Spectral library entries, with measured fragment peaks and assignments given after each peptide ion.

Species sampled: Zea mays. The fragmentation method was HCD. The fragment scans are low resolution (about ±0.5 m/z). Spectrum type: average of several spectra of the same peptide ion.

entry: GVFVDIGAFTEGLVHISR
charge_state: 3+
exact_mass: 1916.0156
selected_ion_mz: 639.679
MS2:
#1 120.22,100% [Imm-F]
#2 121.23,8%
#3 129.21,31% [a2]
#4 136.16,9%
#5 157.06,12% [b2]
#6 175.16,8% [y1]
#7 185.12,8%
#8 201.05,22%
#9 219.11,31%
#10 229.06,8%
#11 247.20,11%
#12 259.10,9%
#13 262.10,12% [y2]
#14 286.08,19% [b3-H2O]
#15 304.10,23% [b3]
#16 357.07,11%
#17 362.05,21%
#18 375.14,13% [y3]
#19 391.29,8% [y7++]
#20 512.23,29% [y4]
#21 513.24,7% [y4 isotope]
#22 579.90,15% [y10++]
#23 611.32,22% [y5]
#24 612.30,7% [y5 isotope]
#25 643.81,14% [y12++]
#26 644.45,13%
#27 700.43,10% [y13++]
#28 701.36,10%
#29 724.36,7% [y6]
#30 758.02,16% [y14++]
#31 781.44,32% [y7]
#32 782.38,15% [y7 isotope]
#33 910.46,22% [y8]
#34 911.40,17%
#35 1011.49,36% [y9]
#36 1012.51,18% [y9 isotope]
#37 1158.58,21% [y10]
#38 1159.51,13% [y10 isotope]
#39 1286.64,15% [y12]
#40 1287.60,12% [y12 isotope]
$$$$
Est. probability: 0.99